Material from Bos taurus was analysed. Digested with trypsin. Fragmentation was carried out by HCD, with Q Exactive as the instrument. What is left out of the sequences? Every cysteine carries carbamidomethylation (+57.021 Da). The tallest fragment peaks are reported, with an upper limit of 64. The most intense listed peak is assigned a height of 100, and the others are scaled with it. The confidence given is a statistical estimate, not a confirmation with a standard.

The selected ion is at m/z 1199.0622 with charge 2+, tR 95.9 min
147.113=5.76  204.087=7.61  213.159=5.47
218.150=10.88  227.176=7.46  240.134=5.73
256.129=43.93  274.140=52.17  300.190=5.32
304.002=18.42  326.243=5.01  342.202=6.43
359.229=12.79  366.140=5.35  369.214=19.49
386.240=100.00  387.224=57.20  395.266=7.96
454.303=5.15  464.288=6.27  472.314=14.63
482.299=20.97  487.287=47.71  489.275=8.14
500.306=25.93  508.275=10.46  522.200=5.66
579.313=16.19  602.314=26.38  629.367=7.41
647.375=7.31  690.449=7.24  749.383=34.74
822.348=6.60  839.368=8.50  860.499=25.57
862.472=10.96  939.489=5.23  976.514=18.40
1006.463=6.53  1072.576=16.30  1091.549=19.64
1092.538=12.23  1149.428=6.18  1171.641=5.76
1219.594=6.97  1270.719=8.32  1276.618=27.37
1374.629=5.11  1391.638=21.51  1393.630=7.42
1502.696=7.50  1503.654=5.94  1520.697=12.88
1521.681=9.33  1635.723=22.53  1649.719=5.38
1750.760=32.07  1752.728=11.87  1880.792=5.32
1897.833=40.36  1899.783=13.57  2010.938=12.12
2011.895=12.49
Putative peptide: SSVLLFDDEDGQDNLFDTPAAK
Assignment confidence: 99%
Modifications: none; Elemental formula: C104H157N25O40; Calculated monoisotopic mass: 2396.1020 Da; Backbone bonds with an ion: 18 of 21; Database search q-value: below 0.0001; Observed mass: 2396.110 Da; Residues the ladder does not order: S1-V3, P19-A20
Ion assignments: y1 at 147.113, int(VL) at 213.159, y2 at 218.150, int(LL) at 227.176, int(PAA) at 240.134, b3-H2O at 256.129, b3 at 274.140, int(SVL) at 300.190, int(VLL) at 326.243, a4 at 359.229, b4-H2O at 369.214, y4 at 386.240, b4 at 387.224, a5 at 472.314, b5-H2O at 482.299, y5 at 487.287, int(LLFD) at 489.275, b5 at 500.306, y6 at 602.314, b6-H2O at 629.367, b6 at 647.375, y7 at 749.383, y8 at 862.472, y9 at 976.514, b9 at 1006.463, y10 at 1091.549, y11 at 1219.594, y12 at 1276.618, y13-NH3 at 1374.629, y13 at 1391.638, y14-H2O at 1502.696, y14-NH3 at 1503.654, y14 at 1520.697, y15 at 1635.723, y16 at 1750.760, y17-NH3 at 1880.792, y17 at 1897.833, b18 at 2011.895